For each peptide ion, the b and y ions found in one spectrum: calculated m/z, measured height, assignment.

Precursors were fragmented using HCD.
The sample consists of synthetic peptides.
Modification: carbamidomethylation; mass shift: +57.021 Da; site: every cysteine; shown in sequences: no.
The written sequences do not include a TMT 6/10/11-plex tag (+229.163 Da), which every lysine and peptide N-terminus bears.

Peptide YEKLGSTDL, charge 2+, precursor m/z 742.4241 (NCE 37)
676.877(1000) b8++; 568.839(190) b6++
496.813(160) b4++; 522.276(150) b2+
393.234(120) b1+; 525.323(120) b5++
619.363(120) b7++; 962.572(80) y7+
1091.615(60) y8+; 247.129(40) y2+
879.534(30) b3+

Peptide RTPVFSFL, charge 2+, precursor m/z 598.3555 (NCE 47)
386.271(1000) b1+; 342.224(987) b4++
279.170(692) y2+; 415.758(641) b5++
683.440(590) b4+; 132.102(577) y1+
584.372(244) b3+; 830.509(218) b5+
487.319(128) b2+; 459.274(115) b6++
917.541(103) b6+

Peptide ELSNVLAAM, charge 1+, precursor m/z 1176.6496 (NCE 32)
772.440(1000) b5+; 885.524(910) b6+
673.372(790) b4+; 956.561(770) b7+
1027.599(360) b8+; 472.297(210) b2+
359.213(200) b1+; 559.329(180) b3+

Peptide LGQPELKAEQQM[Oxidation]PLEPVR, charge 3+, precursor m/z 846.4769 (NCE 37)
371.240(1000) y3+; 528.334(875) b3+
175.119(656) y1+; 710.420(469) y6+
343.254(438) b1+; 840.988(438) b11++
712.929(406) b9++; 612.889(375) b7++
400.276(344) b2+; 776.959(312) b10++
754.430(281) b5+; 648.408(219) b8++
867.514(94) b6+; 914.506(94) b12++
1005.548(62) y15++